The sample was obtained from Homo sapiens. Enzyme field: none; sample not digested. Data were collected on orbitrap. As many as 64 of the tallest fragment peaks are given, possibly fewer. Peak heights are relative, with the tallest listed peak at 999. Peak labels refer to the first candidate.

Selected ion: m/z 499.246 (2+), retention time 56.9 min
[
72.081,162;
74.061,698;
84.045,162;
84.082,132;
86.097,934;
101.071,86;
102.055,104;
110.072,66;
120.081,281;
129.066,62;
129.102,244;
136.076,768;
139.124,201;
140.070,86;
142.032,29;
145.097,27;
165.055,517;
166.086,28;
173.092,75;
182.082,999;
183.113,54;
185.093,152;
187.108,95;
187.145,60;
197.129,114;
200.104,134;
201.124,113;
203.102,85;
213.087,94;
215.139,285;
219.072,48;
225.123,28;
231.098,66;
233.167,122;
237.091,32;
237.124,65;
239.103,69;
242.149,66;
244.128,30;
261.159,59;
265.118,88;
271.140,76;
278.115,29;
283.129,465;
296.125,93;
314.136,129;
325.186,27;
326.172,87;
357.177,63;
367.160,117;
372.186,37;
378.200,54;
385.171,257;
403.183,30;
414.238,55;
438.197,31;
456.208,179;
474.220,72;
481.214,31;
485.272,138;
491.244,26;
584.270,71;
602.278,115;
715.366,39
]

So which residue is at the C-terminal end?
Y (tyrosine).

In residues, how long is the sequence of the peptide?
Residue count: 9.

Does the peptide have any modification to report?
No modifications to list.

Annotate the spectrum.
y1+ +Y = 182.082, y2+ +T = 283.129, b2+ +ET = 231.098, b4+ +TA = 403.183, b5+ +A = 474.220, b6+ +Q = 602.278, b7+ +L = 715.366, y2-H2O+ = 265.118, y3-H2O+ = 378.200, b2-H2O+ = 213.087, b3-H2O+ = 314.136, b4-H2O+ = 385.171, b5-H2O+ = 456.208, b6-H2O+ = 584.270, a1+ = 102.055, a2+ = 203.102, int(TA-CO) = 145.097, int(TA) = 173.092, int(LT-CO) = 187.145, int(LT-H2O) = 197.129, int(AQ) = 200.104, int(LT) = 215.139, int(QL) = 242.149, int(TAA) = 244.128, int(AAQ) = 271.140, int(TAAQ) = 372.186, int(AQLT) = 414.238, imm. T = 74.061, imm. E-H2O = 84.045, imm. L/I = 86.097, imm. Q = 101.071, imm. Y = 136.076

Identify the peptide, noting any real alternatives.
ETTAAQLTY (99%)